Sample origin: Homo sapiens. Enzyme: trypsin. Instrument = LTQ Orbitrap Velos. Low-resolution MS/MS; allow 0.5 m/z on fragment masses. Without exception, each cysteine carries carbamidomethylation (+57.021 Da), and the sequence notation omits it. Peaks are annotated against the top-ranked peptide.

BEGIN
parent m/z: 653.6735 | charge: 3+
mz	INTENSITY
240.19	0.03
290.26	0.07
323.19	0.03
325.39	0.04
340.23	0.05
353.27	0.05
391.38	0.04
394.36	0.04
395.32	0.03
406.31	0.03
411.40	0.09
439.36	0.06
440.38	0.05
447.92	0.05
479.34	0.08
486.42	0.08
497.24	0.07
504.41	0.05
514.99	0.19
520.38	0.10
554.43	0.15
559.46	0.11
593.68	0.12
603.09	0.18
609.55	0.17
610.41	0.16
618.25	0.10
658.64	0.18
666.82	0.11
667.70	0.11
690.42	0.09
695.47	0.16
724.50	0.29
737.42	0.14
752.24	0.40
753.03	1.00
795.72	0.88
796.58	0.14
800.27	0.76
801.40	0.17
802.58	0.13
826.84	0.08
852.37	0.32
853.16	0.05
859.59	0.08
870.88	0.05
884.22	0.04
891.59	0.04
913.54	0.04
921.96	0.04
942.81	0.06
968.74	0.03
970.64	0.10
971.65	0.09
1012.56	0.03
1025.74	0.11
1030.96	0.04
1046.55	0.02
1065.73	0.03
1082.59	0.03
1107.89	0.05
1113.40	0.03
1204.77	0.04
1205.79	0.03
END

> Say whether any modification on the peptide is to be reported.
Modifications to report: none.

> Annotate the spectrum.
290.26 [y2 +DR], 800.27 [y7], 913.54 [y8 +L], 970.64 [y9 +G], 554.43 [y10++ +H], 603.09 [y11++ +P], 666.82 [y12++ +Q], 752.24 [y14++ +GI], 795.72 [y15++ +S], 1046.55 [b10], 497.24 [b5-NH3], 737.42 [b7-H2O], 514.99 [b10-H2O++], 826.84 [b16-NH3++ or b16-H2O++], 852.37 [b8 or y16++], 801.40 [y7 13C]

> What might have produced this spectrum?
QQISGIQPHGLPNALDDR (prob. 0.99)

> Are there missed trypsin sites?
The peptide contains none.

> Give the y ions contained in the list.
y2, y7, y8, y9, y10, y11, y12, y14 and y15.

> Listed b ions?
b10.